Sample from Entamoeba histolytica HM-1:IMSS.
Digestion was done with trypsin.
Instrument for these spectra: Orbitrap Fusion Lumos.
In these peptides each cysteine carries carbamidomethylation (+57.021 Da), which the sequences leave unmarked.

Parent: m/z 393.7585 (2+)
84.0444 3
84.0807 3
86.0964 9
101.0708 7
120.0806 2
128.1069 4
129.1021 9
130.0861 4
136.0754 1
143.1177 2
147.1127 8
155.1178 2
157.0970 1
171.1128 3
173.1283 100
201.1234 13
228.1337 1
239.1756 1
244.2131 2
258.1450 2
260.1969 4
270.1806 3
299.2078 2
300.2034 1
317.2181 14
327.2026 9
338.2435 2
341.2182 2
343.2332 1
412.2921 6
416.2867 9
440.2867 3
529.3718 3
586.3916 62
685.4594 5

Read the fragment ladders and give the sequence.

Neutral mass 785.502 Da (precursor m/z 393.7585, 2+).

y series, C-terminal residue first, counted from water plus a proton (19.018):
y1 147.1127: +128.0949 = K
y2 260.1969: +113.0842 = L/I
y3 317.2181: +57.0212 = G
y4 416.2867: +99.0686 = V
y5 529.3718: +113.0851 = L/I
y6 586.3916: +57.0198 = G
y7 685.4594: +99.0678 = V
Beyond the last y ion, up to the whole peptide (MH+): 101.05 = T

The b ions, taken from the N-terminus, build up from a proton (1.007):
b2 201.1234: +200.1161 = a gap that may be L/I + S, or T + V (this step gives no order)
b3 258.1450: +57.0216 = G

Match = TVGLVGLK, mass (calc.) = 785.501 Da. Note that the steps do not separate L from I.

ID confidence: 0.99
Peak assignments: 84.0807 is imm(K-NH3); 86.0964 is imm(L/I); 129.1021 is y1-H2O; 130.0861 is y1-NH3; 143.1177 is GL-CO internal; 147.1127 is y1; 157.0970 is VG internal; 171.1128 is GL internal; 173.1283 is a2; 201.1234 is b2; 258.1450 is b3; 260.1969 is y2; 270.1806 is VGL internal; 299.2078 is y3-H2O; 317.2181 is y3; 327.2026 is GLVG internal; 343.2332 is y7++; 416.2867 is y4; 529.3718 is y5; 586.3916 is y6; 685.4594 is y7